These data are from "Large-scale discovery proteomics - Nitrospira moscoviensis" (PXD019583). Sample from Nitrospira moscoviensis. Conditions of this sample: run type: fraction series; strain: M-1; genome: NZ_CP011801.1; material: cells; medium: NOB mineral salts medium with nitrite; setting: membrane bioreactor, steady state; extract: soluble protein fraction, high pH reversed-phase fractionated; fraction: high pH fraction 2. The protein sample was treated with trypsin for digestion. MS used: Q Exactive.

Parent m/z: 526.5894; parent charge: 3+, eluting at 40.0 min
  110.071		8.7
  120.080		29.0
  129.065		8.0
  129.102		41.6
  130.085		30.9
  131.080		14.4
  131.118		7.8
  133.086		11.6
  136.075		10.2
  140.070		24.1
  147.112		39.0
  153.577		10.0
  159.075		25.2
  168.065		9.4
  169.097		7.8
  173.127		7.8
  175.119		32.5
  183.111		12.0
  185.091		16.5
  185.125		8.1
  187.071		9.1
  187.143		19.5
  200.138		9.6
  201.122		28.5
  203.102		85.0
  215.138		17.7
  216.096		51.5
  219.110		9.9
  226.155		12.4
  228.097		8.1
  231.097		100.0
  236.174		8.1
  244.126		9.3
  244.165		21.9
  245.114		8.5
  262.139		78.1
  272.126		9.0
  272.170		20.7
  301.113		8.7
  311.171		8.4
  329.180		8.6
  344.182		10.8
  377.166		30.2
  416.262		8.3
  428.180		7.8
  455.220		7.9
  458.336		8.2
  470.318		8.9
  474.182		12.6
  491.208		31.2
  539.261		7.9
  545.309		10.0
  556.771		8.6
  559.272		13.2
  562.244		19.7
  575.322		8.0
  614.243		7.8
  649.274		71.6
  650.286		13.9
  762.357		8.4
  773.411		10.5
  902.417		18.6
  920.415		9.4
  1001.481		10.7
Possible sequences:
1. TEISQVGTISANN[Deamidated]DK, 0.98
PTMs: deamidation on N13; Molecular formula: C64H108N18O28; Bond coverage: 11 of 14; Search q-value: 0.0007; Protein: Chaperonin GroEL (groEL, A0A0K2G9S5)
Fragment matches: {"147.112": "y1+ +K", "262.139": "y2+ +D", "377.166": "y3+ +N[Deamidated]", "491.208": "y4+ +N", "562.244": "y5+ +A", "649.274": "y6+ +S", "762.357": "y7+ +I", "920.415": "y9+ +GT", "231.097": "b2+ +TE", "344.182": "b3+ +I", "559.272": "b5+ +SQ", "129.102": "y1-H2O+", "130.085": "y1-NH3+", "244.126": "y2-H2O+", "245.114": "y2-NH3+", "474.182": "y4-NH3+", "902.417": "y9-H2O+", "1001.481": "y10-H2O+", "203.102": "a2+", "131.080": "GT-CO internal", "159.075": "GT internal", "173.127": "IS-CO internal", "183.111": "IS-H2O internal", "187.143": "TI-CO internal", "201.122": "IS internal", "215.138": "TI internal", "216.096": "SQ internal", "301.113": "ANN[Deamidated] internal", "311.171": "ISQ-H2O internal", "329.180": "ISQ internal"}